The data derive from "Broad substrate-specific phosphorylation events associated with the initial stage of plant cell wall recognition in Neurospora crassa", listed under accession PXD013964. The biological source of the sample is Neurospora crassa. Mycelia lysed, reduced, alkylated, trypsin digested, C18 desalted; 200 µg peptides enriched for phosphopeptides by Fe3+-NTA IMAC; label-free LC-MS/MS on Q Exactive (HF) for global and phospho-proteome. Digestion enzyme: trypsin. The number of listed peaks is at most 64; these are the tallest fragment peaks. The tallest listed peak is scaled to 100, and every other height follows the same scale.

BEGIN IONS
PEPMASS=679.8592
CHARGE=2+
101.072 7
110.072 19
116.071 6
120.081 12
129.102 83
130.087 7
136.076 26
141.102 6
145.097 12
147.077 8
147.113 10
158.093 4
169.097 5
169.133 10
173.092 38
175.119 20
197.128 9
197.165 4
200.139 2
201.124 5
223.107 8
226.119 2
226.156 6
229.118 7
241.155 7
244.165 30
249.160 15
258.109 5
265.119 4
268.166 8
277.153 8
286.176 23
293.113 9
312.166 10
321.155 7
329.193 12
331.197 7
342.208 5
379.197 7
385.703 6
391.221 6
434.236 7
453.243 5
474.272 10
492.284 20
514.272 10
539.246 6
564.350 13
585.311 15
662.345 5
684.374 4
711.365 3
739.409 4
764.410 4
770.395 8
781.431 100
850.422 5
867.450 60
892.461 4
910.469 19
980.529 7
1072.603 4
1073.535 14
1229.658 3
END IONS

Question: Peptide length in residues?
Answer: The peptide is 13 residues long.

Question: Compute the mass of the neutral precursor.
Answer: That works out to 1357.704 Da: (m/z − 1.00728) × 2.

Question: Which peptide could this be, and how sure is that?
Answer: TALYEPVAGQPGR
Match confidence: 99%

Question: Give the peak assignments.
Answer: 781.431 = y8, 173.092 = b2, 136.076 = Y immonium, 286.176 = b3, 175.119 = y1, 910.469 = y9, 585.311 = y6, 249.160 = internal LY-CO, 1073.535 = y10, 329.193 = y3, 145.097 = a2, 169.133 = internal PV-CO, 514.272 = y5, 312.166 = y3-NH3, 197.128 = internal PV, 293.113 = internal YE, 277.153 = internal LY, 268.166 = b3-H2O, 101.072 = Q immonium, 391.221 = y8++, 453.243 = internal PVAGQ, 684.374 = y7, 892.461 = y9-H2O, 265.119 = internal YE-CO, 764.410 = y8-NH3, 158.093 = y1-NH3, 226.119 = internal QP